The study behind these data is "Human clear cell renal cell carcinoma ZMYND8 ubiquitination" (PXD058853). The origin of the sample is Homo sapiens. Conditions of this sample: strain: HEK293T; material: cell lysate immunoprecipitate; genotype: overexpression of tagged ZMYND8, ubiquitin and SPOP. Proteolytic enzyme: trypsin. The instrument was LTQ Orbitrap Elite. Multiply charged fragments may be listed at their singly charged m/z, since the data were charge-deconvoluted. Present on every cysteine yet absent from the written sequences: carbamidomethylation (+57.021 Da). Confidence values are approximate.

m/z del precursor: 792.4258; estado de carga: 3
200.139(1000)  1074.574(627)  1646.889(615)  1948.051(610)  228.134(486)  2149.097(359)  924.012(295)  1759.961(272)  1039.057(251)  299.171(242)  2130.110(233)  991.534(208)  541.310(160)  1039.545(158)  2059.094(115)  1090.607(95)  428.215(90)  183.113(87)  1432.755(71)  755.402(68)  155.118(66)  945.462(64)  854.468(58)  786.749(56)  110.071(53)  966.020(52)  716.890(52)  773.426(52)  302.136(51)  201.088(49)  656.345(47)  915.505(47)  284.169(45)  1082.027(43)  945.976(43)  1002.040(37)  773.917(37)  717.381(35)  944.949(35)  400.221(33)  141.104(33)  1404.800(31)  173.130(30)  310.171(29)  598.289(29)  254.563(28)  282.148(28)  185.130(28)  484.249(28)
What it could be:
- NIAETSITINDIVHVVDSGLHK [99%]
Molecular formula: C103H171N29O35
From protein: ATP-dependent RNA helicase DHX30 (DHX30, Q7L2E3)
Precursor neutral mass: 2374.256 Da
Explained peaks:
H immonium 110.071
internal IA 185.130
a2+ 200.139
internal AE 201.088
b2+ 228.134
b3-NH3+ 282.148
y2+ 284.169
b3+ 299.171
internal AET 302.136
a4+ 400.221
b4+ 428.215
y5+ 541.310
b6-H2O+ 598.289
y6+ 656.345
y13++ 716.890
y7+ 755.402
y14++ 773.426
p-NH3+++ 786.749
y8+ 854.468
y17-NH3++ 915.505
y17++ 924.012
y18-NH3++ 966.020
y9+ 991.534
y19++ 1039.057
b10-H2O+ 1039.545
y20++ 1074.574
y10+ 1090.607
y13+ 1432.755
y15+ 1646.889
y16+ 1759.961
y18+ 1948.051
y19-H2O+ 2059.094
y20-H2O+ 2130.110